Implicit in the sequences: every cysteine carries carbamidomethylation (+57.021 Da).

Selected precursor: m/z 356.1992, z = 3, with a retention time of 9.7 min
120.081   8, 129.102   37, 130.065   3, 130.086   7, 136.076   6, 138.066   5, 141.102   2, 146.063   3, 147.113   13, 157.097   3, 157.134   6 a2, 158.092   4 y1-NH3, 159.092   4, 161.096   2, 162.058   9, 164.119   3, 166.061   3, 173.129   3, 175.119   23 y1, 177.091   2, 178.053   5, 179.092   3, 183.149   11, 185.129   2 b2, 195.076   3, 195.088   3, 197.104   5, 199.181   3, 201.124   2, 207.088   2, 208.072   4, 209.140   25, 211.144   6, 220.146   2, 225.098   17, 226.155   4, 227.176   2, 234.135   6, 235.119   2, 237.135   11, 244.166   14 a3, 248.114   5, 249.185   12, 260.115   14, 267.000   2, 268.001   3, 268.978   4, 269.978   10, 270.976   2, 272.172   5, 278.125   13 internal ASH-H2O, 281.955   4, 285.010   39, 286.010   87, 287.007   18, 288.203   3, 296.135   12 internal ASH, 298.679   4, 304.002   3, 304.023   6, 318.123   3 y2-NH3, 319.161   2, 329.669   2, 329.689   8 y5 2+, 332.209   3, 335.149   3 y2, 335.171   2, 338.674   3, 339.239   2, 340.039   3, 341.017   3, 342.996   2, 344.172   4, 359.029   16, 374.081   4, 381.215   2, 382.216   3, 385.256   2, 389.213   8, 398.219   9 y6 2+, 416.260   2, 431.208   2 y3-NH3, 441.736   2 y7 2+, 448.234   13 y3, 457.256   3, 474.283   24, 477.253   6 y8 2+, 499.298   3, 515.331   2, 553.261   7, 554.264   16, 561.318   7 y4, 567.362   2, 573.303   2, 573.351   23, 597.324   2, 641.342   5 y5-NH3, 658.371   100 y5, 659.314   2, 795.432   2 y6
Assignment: IASHPILCR, probability 99%
Modified residues: only the fixed ones; Molecular formula: C46H79N15O12S; Calculated mass: 1065.5753 Da; Error: +0.4 ppm; Matched intensity: 28%; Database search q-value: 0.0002; Species: Homo sapiens; Measured neutral mass: 1065.576 Da; Order not shown by the fragments: none

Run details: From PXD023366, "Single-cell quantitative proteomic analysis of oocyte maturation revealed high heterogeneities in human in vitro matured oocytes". Species sampled: Homo sapiens. Experimental condition: material: oocyte (single cell); time: germinal vesicle stage; treatment: none (immature). Protease for the digest: trypsin. Instrument: Q Exactive HF, HCD.